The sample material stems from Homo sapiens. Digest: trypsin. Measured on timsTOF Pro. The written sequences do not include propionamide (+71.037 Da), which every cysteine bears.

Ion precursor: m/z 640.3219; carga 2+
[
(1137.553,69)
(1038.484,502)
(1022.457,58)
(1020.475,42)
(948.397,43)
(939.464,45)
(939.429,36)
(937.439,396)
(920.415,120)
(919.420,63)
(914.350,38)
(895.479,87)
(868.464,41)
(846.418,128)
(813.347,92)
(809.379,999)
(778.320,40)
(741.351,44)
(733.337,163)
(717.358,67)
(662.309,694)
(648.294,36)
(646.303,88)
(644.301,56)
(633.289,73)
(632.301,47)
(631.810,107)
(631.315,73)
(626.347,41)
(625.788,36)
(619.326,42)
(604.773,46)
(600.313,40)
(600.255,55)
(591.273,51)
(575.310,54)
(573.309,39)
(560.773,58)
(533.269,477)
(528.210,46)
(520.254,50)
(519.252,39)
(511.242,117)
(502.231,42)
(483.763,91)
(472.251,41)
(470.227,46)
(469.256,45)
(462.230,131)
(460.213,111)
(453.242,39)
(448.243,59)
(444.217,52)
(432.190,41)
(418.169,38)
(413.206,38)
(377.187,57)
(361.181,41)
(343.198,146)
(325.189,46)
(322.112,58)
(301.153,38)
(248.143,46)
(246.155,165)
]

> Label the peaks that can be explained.
y2 +AR 246.155, y3 +D 361.181, y4 +T 462.230, y5 +A 533.269, y6 +E 662.309, y7 +F 809.379, y8 +Q 937.439, y9 +T 1038.484, y10 +V 1137.553, b4 343.198, y4-H2O 444.217, y6-H2O 644.301, y8-H2O 919.420, y8-NH3 920.415, y8-H2O++ 460.213, y9-H2O 1020.475, y10-NH3++ 560.773, b4-H2O 325.189, b5-H2O 453.242, b6-H2O 600.313, precursor-H2O++ 631.315, precursor-NH3++ 631.810

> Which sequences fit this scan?
AAVTQFEATDAR
Assignment confidence: 99%

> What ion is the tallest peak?
Peak m/z 809.379 -> y7: the last 7 residues (FEATDAR), charge 1+.

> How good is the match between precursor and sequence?
Since the calculated m/z is 640.3175, the error works out to +6.9 ppm.

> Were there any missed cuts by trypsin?
It has none.

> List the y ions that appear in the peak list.
y2, y3, y4, y5, y6, y7, y8, y9 and y10.